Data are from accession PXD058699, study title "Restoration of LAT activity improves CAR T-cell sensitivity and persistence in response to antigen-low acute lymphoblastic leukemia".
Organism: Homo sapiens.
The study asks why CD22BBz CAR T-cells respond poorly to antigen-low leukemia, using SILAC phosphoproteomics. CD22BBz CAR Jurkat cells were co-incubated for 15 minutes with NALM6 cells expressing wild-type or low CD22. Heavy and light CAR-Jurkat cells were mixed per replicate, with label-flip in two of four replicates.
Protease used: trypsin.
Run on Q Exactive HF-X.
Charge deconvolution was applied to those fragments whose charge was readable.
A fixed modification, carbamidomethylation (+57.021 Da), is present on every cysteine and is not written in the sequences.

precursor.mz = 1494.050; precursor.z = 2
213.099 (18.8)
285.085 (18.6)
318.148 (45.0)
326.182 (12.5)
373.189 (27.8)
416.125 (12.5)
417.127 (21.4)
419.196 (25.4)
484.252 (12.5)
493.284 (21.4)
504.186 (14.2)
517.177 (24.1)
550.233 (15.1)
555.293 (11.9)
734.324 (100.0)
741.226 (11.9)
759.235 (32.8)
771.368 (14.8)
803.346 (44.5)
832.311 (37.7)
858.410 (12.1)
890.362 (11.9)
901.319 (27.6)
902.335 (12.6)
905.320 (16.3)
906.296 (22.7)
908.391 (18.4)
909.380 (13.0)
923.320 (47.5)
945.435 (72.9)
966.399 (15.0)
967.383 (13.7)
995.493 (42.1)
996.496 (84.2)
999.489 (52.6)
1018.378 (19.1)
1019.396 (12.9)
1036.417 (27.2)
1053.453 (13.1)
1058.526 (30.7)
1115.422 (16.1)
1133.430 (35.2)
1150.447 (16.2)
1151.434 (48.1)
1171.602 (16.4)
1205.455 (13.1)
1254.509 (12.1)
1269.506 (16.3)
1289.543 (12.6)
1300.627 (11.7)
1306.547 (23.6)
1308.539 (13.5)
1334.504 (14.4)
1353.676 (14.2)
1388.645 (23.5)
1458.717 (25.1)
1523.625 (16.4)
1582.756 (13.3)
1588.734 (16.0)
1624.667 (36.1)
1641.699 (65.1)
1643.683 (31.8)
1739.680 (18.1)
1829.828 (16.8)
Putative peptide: DDGEMGGNFLNPFQSESYS(ph)PSMTMS(ph)V
Assignment confidence: moderate, 80%
Also possible: DDGEMGGNFLNPFQSES(ph)YSPSMTMS(ph)V - very weak, 5%
Protein match: Single-stranded DNA-binding protein 2 (SSBP2, P81877)
Protein positions: 336-361
Observed mass: 2986.085 Da
Peaks accounted for, taking the likeliest candidate: 285.085 y2; 416.125 y3; 517.177 y4; 832.311 y7; 417.127 b4; 923.320 b9; 1036.417 b10; 1150.447 b11; 318.148 y3-H3PO4; 419.196 y4-H3PO4; 550.233 y5-H3PO4; 734.324 y7-H3PO4; 901.319 y8-H3PO4; 1151.434 y10-H3PO4; 1739.680 y15-H3PO4; 759.235 b8-NH3; 905.320 b9-H2O; 906.296 b9-NH3; 1018.378 b10-H2O; 1019.396 b10-NH3; 1133.430 b11-NH3; 373.189 int PFQ